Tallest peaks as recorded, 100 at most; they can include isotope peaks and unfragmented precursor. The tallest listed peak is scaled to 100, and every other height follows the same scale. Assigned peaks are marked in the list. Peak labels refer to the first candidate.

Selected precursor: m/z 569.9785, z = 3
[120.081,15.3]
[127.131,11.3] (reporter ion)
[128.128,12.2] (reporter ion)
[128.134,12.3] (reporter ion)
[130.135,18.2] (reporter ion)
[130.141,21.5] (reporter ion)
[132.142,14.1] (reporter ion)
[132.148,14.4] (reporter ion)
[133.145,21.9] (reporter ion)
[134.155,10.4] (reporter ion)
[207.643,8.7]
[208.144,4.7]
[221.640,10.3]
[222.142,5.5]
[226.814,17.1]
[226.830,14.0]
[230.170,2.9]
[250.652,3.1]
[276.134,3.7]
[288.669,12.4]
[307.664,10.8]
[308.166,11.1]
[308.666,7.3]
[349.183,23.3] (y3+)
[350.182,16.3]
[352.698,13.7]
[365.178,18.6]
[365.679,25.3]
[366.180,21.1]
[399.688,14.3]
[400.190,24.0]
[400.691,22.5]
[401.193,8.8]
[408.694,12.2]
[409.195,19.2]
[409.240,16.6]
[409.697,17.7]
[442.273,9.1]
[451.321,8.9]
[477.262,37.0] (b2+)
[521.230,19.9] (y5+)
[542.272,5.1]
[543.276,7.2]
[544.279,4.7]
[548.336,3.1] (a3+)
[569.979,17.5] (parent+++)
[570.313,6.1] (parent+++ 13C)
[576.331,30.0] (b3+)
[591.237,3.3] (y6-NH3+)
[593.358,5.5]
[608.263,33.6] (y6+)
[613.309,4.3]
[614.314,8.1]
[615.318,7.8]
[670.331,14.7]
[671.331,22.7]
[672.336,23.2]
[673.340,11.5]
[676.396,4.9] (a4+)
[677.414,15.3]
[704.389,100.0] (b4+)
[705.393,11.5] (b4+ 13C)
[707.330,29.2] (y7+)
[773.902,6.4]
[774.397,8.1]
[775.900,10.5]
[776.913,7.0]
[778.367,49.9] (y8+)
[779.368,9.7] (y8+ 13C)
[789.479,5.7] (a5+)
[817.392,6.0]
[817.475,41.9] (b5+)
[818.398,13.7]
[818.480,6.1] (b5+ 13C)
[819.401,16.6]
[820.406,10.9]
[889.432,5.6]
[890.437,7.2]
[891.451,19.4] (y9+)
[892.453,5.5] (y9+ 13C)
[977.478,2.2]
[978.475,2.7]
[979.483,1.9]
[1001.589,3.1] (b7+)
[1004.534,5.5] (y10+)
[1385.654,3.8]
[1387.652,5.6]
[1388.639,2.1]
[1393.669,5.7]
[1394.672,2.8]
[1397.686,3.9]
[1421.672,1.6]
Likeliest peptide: [TMTpro]-GDVQLIAVSGDSSR - 99%
Formula: C65[13C]7H123N19[15N]2O26
Cleavages seen: 9 of 13
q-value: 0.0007
From protein: Thiol:disulfide interchange protein tlpA (resA, Q6MJ38)
Protein positions: 106-119
Organism: Bdellovibrio bacteriovorus

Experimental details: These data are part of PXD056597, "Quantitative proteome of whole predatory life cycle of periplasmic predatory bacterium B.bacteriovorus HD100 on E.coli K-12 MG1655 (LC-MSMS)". Origin (species): Bdellovibrio bacteriovorus HD100. The protein sample was treated with trypsin for digestion. The instrument was Orbitrap Fusion Lumos.